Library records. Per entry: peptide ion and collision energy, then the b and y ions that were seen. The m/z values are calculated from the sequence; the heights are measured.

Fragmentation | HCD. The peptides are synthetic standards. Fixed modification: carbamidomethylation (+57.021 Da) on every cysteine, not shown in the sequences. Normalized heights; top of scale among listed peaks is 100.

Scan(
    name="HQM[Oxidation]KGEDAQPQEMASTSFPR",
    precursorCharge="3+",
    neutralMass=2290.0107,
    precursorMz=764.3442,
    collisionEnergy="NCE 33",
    ms2={
    1250.583: (100, "y11+"),
    1025.472: (87, "y9+"),
    896.429: (76, "y8+"),
    625.795: (74, "y11++"),
    765.389: (68, "y7+"),
    694.352: (62, "y6+"),
    1041.442: (55, "b9+"),
    266.125: (23, "b2+"),
    1153.531: (23, "y10+"),
    521.225: (21, "b9++"),
    272.172: (17, "y2+"),
    913.383: (16, "b8+"),
    842.346: (15, "b7+"),
    698.302: (14, "b12++"),
    421.677: (13, "b7++"),
    506.272: (13, "y4+"),
    457.195: (12, "b8++"),
    607.320: (11, "y5+"),
    413.160: (10, "b3+"),
    727.319: (8, "b6+"),
    175.119: (5, "y1+"),
    419.240: (4, "y3+"),
    569.751: (4, "b10++"),
    633.780: (4, "b11++")
}
)

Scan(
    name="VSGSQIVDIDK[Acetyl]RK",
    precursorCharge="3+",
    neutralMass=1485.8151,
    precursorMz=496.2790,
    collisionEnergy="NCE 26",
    ms2={
    694.381: (100, "y12++"),
    650.865: (59, "y11++"),
    915.526: (9, "y7+"),
    187.108: (8, "b2+"),
    816.457: (7, "y6+"),
    622.354: (6, "y10++"),
    514.809: (4, "y8++"),
    578.838: (4, "y9++"),
    701.430: (4, "y5+"),
    458.267: (3, "y7++"),
    473.319: (3, "y3+"),
    1028.610: (3, "y8+"),
    351.219: (2, "y5++"),
    588.346: (2, "y4+"),
    572.304: (1, "b6+")
}
)

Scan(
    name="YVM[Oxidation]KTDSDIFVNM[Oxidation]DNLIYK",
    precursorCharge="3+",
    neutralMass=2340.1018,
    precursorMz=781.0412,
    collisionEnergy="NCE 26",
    ms2={
    1026.492: (100, "y8+"),
    1069.487: (58, "b9+"),
    310.176: (45, "y2+"),
    956.403: (40, "b8+"),
    1216.555: (34, "b10+"),
    1125.561: (33, "y9+"),
    765.414: (24, "y6+"),
    535.247: (23, "b9++"),
    513.750: (22, "y8++"),
    912.450: (22, "y7+"),
    608.781: (21, "b10++"),
    478.705: (20, "b8++"),
    147.113: (16, "y1+"),
    423.260: (14, "y3+"),
    563.284: (14, "y9++"),
    636.818: (13, "y10++"),
    1272.629: (13, "y10+"),
    650.387: (10, "y5+"),
    959.932: (9, "b16++"),
    1315.624: (9, "b11+"),
    263.139: (8, "b2+"),
    538.269: (8, "b4+"),
    410.174: (5, "b3+"),
    658.316: (5, "b11++"),
    754.344: (5, "b6+"),
    536.344: (4, "y4+"),
    1039.992: (4, "y17++"),
    456.728: (3, "y7++"),
    639.317: (3, "b5+"),
    788.855: (3, "b13++"),
    715.337: (2, "b12++"),
    841.376: (2, "b7+"),
    903.390: (2, "b15++"),
    1429.667: (2, "b12+"),
    966.475: (1, "y16++")
}
)

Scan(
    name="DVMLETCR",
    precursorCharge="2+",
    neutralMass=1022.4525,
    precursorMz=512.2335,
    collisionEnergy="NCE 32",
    ms2={
    809.364: (100, "y6+"),
    678.324: (98, "y5+"),
    565.240: (82, "y4+"),
    215.103: (53, "b2+"),
    436.197: (30, "y3+"),
    346.143: (15, "b3+"),
    175.119: (13, "y1+"),
    335.150: (6, "y2+"),
    405.186: (1, "y6++")
}
)